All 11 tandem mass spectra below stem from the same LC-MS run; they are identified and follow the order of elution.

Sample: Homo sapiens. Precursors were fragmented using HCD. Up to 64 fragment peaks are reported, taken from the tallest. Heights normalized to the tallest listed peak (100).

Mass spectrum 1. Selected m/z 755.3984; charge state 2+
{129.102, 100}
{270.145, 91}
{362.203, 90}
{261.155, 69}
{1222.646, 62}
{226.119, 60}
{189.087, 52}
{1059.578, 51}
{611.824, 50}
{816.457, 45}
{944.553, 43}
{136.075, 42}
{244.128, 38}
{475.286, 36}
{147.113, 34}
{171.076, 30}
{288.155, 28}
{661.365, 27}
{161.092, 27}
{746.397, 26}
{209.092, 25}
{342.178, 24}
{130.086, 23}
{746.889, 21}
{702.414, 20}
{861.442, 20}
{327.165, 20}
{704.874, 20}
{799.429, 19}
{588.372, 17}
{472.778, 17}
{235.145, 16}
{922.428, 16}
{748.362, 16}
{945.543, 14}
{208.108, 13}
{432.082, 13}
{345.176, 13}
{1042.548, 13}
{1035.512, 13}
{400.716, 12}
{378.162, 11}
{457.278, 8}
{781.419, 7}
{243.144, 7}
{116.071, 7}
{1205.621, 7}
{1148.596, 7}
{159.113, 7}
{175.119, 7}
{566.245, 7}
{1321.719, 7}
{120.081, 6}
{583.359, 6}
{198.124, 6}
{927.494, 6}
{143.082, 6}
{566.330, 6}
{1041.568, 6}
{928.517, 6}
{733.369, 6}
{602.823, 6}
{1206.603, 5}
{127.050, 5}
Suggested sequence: TSVYDKNNLLTNK
Probability correct: 0.99
Could also be: none found
Modified residues: none | Monoisotopic mass: 1508.7835 Da | Share of listed intensity explained: 80% | Species: Homo sapiens
Ion assignments:
y1-H2O: 129.102
y1-NH3: 130.086
Y immonium: 136.075
y1: 147.113
a2: 161.092
b2-H2O: 171.076
b2: 189.087
y2-H2O: 243.144
y2-NH3: 244.128
y2: 261.155
b3-H2O: 270.145
b3: 288.155
internal NNL: 342.178
y3-NH3: 345.176
y3: 362.203
y4-H2O: 457.278
y8++: 472.778
y4: 475.286
b5: 566.245
y5: 588.372
y10-H2O++: 602.823
y10++: 611.824
y11++: 661.365
y6: 702.414
y12++: 704.874
precursor-H2O++: 746.397
precursor-NH3++: 746.889
y7-NH3: 799.429
y7: 816.457
b8: 922.428
y8: 944.553
b9: 1035.512
y9-H2O: 1041.568
y9-NH3: 1042.548
y9: 1059.578
b10: 1148.596
y10-NH3: 1205.621
y10: 1222.646
y11: 1321.719

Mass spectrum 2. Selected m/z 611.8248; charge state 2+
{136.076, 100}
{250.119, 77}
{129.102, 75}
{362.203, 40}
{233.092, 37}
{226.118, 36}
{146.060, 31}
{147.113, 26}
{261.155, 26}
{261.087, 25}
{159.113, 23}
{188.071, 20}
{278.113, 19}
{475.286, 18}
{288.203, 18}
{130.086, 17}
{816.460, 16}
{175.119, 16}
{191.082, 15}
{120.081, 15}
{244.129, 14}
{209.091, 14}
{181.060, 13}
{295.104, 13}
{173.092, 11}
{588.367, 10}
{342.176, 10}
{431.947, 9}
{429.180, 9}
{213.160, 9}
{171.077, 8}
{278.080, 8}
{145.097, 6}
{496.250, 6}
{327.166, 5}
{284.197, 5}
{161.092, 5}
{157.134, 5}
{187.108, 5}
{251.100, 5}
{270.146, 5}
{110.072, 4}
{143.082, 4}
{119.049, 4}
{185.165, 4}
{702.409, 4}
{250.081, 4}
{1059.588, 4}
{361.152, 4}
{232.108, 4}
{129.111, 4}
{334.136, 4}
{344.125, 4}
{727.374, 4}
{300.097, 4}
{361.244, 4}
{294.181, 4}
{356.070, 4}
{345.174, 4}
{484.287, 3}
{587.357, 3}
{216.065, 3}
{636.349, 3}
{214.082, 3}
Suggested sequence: YDKNNLLTNK
Probability correct: 0.99
Could also be: none found
Modified residues: none | Monoisotopic mass: 1221.6354 Da | Share of listed intensity explained: 43% | Species: Homo sapiens
Ion assignments:
y1-H2O: 129.102
y1-NH3: 130.086
Y immonium: 136.076
y1: 147.113
y2-NH3: 244.129
a2: 251.100
b2-H2O: 261.087
y2: 261.155
internal NNL: 342.176
y3-NH3: 345.174
y3: 362.203
y4: 475.286
y5: 588.367
y6: 702.409
y7: 816.460
y9: 1059.588

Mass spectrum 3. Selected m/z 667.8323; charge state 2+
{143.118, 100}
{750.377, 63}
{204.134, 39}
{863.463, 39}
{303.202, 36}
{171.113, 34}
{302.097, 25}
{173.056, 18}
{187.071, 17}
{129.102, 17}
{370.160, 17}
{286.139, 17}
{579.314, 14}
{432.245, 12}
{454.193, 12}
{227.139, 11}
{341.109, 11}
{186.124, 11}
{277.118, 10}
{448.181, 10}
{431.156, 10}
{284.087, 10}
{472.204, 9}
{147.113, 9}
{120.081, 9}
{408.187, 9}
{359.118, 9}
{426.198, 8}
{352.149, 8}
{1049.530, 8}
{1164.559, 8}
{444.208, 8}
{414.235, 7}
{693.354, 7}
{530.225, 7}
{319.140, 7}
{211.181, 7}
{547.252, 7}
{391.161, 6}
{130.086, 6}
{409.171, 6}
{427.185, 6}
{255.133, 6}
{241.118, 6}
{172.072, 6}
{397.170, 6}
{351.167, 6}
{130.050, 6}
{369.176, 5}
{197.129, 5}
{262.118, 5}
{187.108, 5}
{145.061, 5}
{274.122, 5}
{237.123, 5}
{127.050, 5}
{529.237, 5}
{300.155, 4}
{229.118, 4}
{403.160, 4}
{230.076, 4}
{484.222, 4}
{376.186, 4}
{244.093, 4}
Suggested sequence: GLDGEIGNFEVGK
Probability correct: 0.99
Could also be: none found
Modified residues: none | Monoisotopic mass: 1333.6514 Da | Share of listed intensity explained: 76% | Species: Homo sapiens
Ion assignments:
F immonium: 120.081
y1-H2O: 129.102
y1-NH3: 130.086
a2: 143.118
internal DG-CO: 145.061
y1: 147.113
b2: 171.113
internal GN: 172.072
internal DG: 173.056
y2-H2O: 186.124
internal GE: 187.071
y2-NH3: 187.108
y2: 204.134
internal LD: 229.118
internal NF: 262.118
internal FE: 277.118
internal DGE-H2O: 284.087
b3: 286.139
internal GEI: 300.155
internal DGE: 302.097
y3: 303.202
internal GNF: 319.140
internal FEV: 376.186
internal NFE: 391.161
y4-H2O: 414.235
y4: 432.245
a5: 444.208
internal GNFE: 448.181
b5-H2O: 454.193
b5: 472.204
y5: 579.314
y6: 693.354
y7: 750.377
y8: 863.463
y10: 1049.530
y11: 1164.559

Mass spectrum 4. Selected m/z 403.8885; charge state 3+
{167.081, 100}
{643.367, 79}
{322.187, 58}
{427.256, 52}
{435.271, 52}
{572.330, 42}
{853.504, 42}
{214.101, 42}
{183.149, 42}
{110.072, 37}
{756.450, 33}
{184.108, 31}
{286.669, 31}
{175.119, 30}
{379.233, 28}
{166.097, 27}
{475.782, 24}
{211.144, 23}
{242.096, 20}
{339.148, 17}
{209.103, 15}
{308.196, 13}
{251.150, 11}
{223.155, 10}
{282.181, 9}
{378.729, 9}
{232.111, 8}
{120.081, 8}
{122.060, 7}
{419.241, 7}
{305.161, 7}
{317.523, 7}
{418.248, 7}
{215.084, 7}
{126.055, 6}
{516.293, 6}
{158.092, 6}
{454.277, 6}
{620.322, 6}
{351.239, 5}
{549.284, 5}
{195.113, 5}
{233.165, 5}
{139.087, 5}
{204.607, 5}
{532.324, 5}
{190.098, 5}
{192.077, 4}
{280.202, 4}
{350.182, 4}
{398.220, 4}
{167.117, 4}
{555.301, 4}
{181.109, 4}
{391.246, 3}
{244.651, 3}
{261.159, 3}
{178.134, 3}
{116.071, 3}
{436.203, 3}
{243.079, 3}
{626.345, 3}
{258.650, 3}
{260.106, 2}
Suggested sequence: QMPPLAHIFR
Probability correct: 0.99
Could also be: none found
Modified residues: none | Monoisotopic mass: 1208.6488 Da | Share of listed intensity explained: 74% | Species: Homo sapiens
Ion assignments:
H immonium: 110.072
F immonium: 120.081
y1-NH3: 158.092
internal PP-CO: 167.117
y1: 175.119
internal AH-CO: 181.109
internal PL-CO: 183.149
internal PP: 195.113
internal AH: 209.103
internal PL: 211.144
internal HI-CO: 223.155
a2: 232.111
internal IF-CO: 233.165
b2-H2O: 242.096
b2-NH3: 243.079
internal HI: 251.150
b2: 260.106
internal IF: 261.159
internal PLA: 282.181
y4++: 286.669
y2-NH3: 305.161
internal PPL: 308.196
y8+++: 317.523
y2: 322.187
b3-H2O: 339.148
y6++: 378.729
internal PPLA: 379.233
internal HIF: 398.220
y3-NH3: 418.248
internal PLAH: 419.241
y7++: 427.256
y3: 435.271
b4-H2O: 436.203
y8++: 475.782
internal PPLAH: 516.293
internal PLAHI: 532.324
b5-H2O: 549.284
y4-NH3: 555.301
y4: 572.330
b6-H2O: 620.322
y5-NH3: 626.345
y5: 643.367
y6: 756.450
y7: 853.504

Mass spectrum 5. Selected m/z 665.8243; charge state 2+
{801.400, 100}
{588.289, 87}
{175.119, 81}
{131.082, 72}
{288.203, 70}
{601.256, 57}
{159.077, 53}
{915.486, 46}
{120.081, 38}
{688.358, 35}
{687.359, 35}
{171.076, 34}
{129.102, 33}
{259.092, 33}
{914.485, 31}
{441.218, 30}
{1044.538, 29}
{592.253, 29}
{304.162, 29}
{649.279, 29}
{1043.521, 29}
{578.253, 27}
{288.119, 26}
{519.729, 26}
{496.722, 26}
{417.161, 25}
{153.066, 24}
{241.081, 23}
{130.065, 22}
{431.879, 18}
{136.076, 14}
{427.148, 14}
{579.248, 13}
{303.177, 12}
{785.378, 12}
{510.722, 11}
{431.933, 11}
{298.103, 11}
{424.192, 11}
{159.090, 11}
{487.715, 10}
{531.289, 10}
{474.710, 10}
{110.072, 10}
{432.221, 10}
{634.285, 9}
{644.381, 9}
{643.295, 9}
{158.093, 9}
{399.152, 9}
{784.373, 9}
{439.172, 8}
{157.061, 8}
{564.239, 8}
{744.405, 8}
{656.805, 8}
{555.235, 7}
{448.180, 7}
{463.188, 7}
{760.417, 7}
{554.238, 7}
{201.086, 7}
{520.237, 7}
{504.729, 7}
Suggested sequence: SAEELNVFHER
Probability correct: 0.99
Could also be: none found
Modified residues: none | Monoisotopic mass: 1329.6313 Da | Share of listed intensity explained: 49% | Species: Homo sapiens
Ion assignments:
H immonium: 110.072
F immonium: 120.081
a2: 131.082
y1-NH3: 158.093
b2: 159.077
y1: 175.119
internal AE: 201.086
internal EE-H2O: 241.081
internal EE: 259.092
b3: 288.119
y2: 304.162
b4-H2O: 399.152
b4: 417.161
y3-NH3: 424.192
y3: 441.218
y4: 588.289
y5: 687.359
y6-NH3: 784.373
y6: 801.400
y7: 914.485
y8: 1043.521

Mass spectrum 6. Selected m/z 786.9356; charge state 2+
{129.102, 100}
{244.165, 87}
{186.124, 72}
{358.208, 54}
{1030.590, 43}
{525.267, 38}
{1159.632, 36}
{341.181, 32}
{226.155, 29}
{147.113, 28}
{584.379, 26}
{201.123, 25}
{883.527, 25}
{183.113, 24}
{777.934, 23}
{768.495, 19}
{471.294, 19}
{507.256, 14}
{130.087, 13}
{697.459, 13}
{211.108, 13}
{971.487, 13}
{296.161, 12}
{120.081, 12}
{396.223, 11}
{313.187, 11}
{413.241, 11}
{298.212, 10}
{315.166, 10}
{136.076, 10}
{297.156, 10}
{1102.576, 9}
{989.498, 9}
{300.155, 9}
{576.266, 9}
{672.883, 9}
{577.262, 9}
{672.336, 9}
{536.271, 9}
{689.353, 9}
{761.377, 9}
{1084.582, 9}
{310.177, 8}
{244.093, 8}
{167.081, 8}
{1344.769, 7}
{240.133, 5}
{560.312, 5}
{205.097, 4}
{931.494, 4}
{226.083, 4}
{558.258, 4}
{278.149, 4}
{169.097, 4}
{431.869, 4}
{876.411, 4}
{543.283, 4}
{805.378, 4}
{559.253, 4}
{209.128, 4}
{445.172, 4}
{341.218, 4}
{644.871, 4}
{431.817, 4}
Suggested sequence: EVGKEFDAILINPK
Probability correct: 0.99
Could also be: none found
Modified residues: none | Monoisotopic mass: 1571.8559 Da | Share of listed intensity explained: 81% | Species: Homo sapiens
Ion assignments:
F immonium: 120.081
y1-H2O: 129.102
y1-NH3: 130.087
y1: 147.113
internal GK: 186.124
a2: 201.123
b2-H2O: 211.108
y2-H2O: 226.155
y2: 244.165
internal GKE-H2O: 297.156
internal AIL: 298.212
internal DAI: 300.155
internal GKE: 315.166
y3-NH3: 341.181
internal LIN: 341.218
y3: 358.208
b4-H2O: 396.223
internal DAIL: 413.241
y4: 471.294
b5-H2O: 525.267
b5: 543.283
y5: 584.379
b6-H2O: 672.336
y12++: 672.883
y6: 697.459
y7: 768.495
precursor-H2O++: 777.934
b7: 805.378
b8: 876.411
y8: 883.527
b9-H2O: 971.487
b9: 989.498
y9: 1030.590
b10-H2O: 1084.582
b10: 1102.576
y10: 1159.632
y12: 1344.769

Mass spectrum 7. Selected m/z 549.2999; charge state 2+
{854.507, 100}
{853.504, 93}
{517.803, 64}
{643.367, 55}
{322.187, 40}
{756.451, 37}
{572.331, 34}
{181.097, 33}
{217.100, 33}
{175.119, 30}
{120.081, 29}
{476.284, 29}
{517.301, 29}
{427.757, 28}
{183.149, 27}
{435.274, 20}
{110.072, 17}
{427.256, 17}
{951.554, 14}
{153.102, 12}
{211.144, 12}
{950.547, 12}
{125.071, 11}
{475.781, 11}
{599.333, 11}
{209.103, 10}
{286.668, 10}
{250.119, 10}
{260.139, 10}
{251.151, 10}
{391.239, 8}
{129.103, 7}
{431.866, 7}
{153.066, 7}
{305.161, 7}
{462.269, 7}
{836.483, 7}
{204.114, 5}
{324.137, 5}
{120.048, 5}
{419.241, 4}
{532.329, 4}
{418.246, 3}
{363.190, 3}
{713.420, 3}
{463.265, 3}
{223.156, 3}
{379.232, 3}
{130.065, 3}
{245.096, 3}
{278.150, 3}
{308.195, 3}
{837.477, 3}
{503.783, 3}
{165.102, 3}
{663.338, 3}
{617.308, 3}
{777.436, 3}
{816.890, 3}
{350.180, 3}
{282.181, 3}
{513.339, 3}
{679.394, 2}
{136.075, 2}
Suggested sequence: M(+15.99)PPLAHIFR
Probability correct: 0.99
Could also be: none found
Modified residues: oxidation on M1 | Monoisotopic mass: 1096.5852 Da | Share of listed intensity explained: 73% | Species: Homo sapiens
Ion assignments:
H immonium: 110.072
a1: 120.048
F immonium: 120.081
y1: 175.119
b2-CH4SO: 181.097
internal PL-CO: 183.149
internal AH: 209.103
internal PL: 211.144
a2: 217.100
internal HI-CO: 223.156
b2: 245.096
internal HI: 251.151
b3-CH4SO: 278.150
internal PLA: 282.181
y4++: 286.668
y2-NH3: 305.161
internal PPL: 308.195
y2: 322.187
b3-H2O: 324.137
internal PPLA: 379.232
y3-NH3: 418.246
internal PLAH: 419.241
y7++: 427.256
y3: 435.274
b5-CH4SO: 462.269
y8++: 475.781
precursor-CH4SO++: 517.301
y4: 572.331
b6-CH4SO: 599.333
y5: 643.367
internal PLAHIF: 679.394
y6: 756.451
y7-NH3: 836.483
y7: 853.504
y7 M+1: 854.507

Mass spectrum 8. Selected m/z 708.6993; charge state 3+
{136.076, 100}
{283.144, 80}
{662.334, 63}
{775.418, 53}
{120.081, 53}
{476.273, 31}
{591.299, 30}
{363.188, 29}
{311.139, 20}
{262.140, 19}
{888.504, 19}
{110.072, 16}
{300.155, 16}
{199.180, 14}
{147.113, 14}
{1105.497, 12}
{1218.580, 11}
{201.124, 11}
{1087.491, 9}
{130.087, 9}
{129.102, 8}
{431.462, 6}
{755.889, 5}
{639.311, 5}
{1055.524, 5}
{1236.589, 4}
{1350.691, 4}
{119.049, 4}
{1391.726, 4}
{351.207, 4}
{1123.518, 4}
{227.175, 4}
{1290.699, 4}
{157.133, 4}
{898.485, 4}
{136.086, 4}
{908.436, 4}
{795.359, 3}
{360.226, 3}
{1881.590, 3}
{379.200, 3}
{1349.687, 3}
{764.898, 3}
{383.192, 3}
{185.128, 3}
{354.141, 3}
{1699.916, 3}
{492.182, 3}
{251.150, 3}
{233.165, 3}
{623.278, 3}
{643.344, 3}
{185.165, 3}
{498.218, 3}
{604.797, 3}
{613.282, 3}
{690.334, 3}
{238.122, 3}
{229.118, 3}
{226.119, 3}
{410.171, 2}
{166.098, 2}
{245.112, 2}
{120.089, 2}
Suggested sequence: YFATIHTDSSLLLADITDK
Probability correct: 0.99
Could also be: none found
Modified residues: none | Monoisotopic mass: 2123.0787 Da | Share of listed intensity explained: 86% | Species: Homo sapiens
Ion assignments:
H immonium: 110.072
F immonium: 120.081
y1-H2O: 129.102
y1-NH3: 130.087
Y immonium: 136.076
y1: 147.113
internal LA-CO: 157.133
internal LA: 185.128
internal LL-CO: 199.180
internal SL: 201.124
internal LL: 227.175
internal DI: 229.118
y2-NH3: 245.112
internal IH: 251.150
y2: 262.140
a2: 283.144
internal LAD: 300.155
b2: 311.139
internal HTD: 354.141
y3: 363.188
y4: 476.273
y5: 591.299
y6: 662.334
y14-H2O++: 755.889
y14++: 764.898
y7: 775.418
y8: 888.504
y17-H2O++: 898.485
b10-H2O: 1105.497
b11-H2O: 1218.580
b11: 1236.589
b12: 1349.687
b12 M+1: 1350.691
y13: 1391.726

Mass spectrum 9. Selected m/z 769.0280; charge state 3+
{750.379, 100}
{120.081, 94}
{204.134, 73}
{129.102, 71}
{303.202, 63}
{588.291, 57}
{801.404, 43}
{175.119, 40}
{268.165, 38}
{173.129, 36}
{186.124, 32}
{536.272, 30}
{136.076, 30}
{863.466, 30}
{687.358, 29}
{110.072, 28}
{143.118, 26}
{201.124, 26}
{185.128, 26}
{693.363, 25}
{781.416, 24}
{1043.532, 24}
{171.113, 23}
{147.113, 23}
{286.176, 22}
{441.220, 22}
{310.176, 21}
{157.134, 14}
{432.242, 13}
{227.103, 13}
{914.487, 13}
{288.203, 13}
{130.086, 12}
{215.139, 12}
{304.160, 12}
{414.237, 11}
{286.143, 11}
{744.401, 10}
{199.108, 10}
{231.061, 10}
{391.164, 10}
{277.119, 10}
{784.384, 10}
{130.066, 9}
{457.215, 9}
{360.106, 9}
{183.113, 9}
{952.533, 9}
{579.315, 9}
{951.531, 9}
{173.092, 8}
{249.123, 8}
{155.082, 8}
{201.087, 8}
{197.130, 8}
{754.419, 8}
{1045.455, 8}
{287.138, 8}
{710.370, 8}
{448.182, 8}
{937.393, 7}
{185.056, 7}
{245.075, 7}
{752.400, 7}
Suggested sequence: (+43.01)-VMAHGC(+57.02)YLSAEELNVFHER
Probability correct: 0.90
Could also be: none found
Modified residues: carbamylation on the N-terminus and carbamidomethylation on C6 | Monoisotopic mass: 2304.0416 Da | Share of listed intensity explained: 29% | Species: Homo sapiens
Ion assignments:
H immonium: 110.072
F immonium: 120.081
Y immonium: 136.076
y1: 175.119
y2-NH3: 287.138
y2: 304.160
y3: 441.220
y4: 588.291
y5: 687.358
y6-NH3: 784.384
y6: 801.404
y7: 914.487
y8: 1043.532

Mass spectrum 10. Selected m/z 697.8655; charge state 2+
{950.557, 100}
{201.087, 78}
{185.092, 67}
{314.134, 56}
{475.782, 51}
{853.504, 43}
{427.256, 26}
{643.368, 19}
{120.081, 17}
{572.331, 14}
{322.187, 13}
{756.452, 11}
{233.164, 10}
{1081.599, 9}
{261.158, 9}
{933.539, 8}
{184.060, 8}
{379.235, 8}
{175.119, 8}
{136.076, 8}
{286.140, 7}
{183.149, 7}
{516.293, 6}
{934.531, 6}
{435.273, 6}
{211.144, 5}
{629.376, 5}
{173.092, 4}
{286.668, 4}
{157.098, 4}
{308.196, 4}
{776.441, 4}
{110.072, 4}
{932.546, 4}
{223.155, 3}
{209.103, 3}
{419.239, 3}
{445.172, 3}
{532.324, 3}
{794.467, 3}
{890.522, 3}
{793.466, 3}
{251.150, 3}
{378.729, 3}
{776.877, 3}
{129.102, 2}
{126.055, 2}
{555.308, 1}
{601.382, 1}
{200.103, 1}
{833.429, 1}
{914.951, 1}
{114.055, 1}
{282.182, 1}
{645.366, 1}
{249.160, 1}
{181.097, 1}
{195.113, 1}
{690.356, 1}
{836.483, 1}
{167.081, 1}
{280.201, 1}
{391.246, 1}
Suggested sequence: (+43.01)-AAQMPPLAHIFR
Probability correct: 0.90
Could also be: none found
Modified residues: carbamylation on the N-terminus | Monoisotopic mass: 1393.7289 Da | Share of listed intensity explained: 59% | Species: Homo sapiens
Ion assignments:
H immonium: 110.072
F immonium: 120.081
y1: 175.119
internal PL-CO: 183.149
internal PP: 195.113
internal AQ: 200.103
internal AH: 209.103
internal PL: 211.144
internal HI-CO: 223.155
internal IF-CO: 233.164
internal HI: 251.150
internal IF: 261.158
internal PLA: 282.182
internal PPL: 308.196
y2: 322.187
y6++: 378.729
internal PPLA: 379.235
internal PLAH: 419.239
y7++: 427.256
y3: 435.273
y8++: 475.782
internal PPLAH: 516.293
internal PLAHI: 532.324
y4-NH3: 555.308
y4: 572.331
internal PPLAHI: 629.376
y5: 643.368
y6: 756.452
y7-NH3: 836.483
y7: 853.504
y8-NH3: 933.539
y8: 950.557
y9: 1081.599

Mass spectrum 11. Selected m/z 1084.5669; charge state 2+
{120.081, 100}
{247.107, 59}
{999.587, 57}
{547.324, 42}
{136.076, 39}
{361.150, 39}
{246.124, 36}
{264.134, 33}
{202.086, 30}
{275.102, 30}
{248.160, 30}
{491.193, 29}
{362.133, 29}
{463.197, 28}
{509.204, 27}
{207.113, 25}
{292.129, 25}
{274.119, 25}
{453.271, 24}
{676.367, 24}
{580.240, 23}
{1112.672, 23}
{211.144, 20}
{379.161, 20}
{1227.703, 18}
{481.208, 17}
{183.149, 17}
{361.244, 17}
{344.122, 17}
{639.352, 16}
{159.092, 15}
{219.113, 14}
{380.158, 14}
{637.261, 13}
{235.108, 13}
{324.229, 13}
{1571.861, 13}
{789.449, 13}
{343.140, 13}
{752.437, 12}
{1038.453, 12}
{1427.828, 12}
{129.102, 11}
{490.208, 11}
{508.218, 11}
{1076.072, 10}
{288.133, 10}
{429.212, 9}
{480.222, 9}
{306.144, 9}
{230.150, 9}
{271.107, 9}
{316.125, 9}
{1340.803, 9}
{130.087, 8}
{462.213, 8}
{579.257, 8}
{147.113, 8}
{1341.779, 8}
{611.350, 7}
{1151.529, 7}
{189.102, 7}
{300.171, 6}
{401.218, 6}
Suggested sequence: QYSFAGSSIDLPLLEWLTK
Probability correct: 0.99
Could also be: none found
Modified residues: none | Monoisotopic mass: 2167.1201 Da | Share of listed intensity explained: 73% | Species: Homo sapiens
Ion assignments:
F immonium: 120.081
y1-H2O: 129.102
y1-NH3: 130.087
Y immonium: 136.076
y1: 147.113
W immonium: 159.092
internal LP-CO: 183.149
internal SF-CO: 207.113
internal LP: 211.144
internal FA: 219.113
y2-H2O: 230.150
internal SF: 235.108
y2: 248.160
a2: 264.134
b2-H2O: 274.119
b2-NH3: 275.102
internal SFA-H2O: 288.133
b2: 292.129
internal WL: 300.171
internal SFA: 306.144
internal LPL: 324.229
b3-H2O: 361.150
y3: 361.244
b3-NH3: 362.133
b3: 379.161
internal WLT: 401.218
internal LEW: 429.212
internal PLLE: 453.271
b4-H2O: 508.218
b4-NH3: 509.204
y4: 547.324
b5-H2O: 579.257
b5-NH3: 580.240
b6-NH3: 637.261
internal PLLEW: 639.352
y5: 676.367
internal PLLEWL: 752.437
y6: 789.449
y8: 999.587
b10-H2O: 1038.453
y9: 1112.672
b11-H2O: 1151.529
y10: 1227.703
y14: 1571.861